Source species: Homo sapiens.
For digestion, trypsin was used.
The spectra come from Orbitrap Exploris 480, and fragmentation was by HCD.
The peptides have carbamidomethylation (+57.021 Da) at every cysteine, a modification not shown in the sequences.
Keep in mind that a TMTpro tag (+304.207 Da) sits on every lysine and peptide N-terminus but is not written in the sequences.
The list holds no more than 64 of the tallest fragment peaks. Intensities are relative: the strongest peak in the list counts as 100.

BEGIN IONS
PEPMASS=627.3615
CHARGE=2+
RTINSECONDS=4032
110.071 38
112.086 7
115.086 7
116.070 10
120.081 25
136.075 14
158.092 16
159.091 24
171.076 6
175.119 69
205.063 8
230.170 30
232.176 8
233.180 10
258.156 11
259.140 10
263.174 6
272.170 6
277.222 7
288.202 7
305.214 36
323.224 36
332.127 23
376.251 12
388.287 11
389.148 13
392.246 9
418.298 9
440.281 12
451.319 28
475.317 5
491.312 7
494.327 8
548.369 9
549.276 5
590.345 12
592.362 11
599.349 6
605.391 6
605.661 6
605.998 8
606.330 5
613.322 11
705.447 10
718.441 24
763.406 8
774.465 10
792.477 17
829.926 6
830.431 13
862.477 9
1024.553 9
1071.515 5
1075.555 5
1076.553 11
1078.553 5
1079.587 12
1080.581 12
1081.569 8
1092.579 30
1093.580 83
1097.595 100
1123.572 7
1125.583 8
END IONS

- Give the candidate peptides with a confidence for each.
  SVTISWTR (prob. 0.99)

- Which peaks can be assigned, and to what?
  112.086 = imm. R-NH3, 158.092 = y_1-NH3, 159.091 = imm. W, 175.119 = y_1, 258.156 = y_2-H2O, 259.140 = y_2-NH3, 305.214 = cleaved tag, 392.246 = b_1, 491.312 = b_2, 549.276 = y_4, 592.362 = b_3, 705.447 = b_4, 763.406 = y_6, 774.465 = b_5-H2O, 792.477 = b_5, 862.477 = y_7

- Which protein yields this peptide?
  Immunoglobulin heavy constant mu (IGHM, P01871), residues 254 to 261; number of other genes with the same peptide: 1.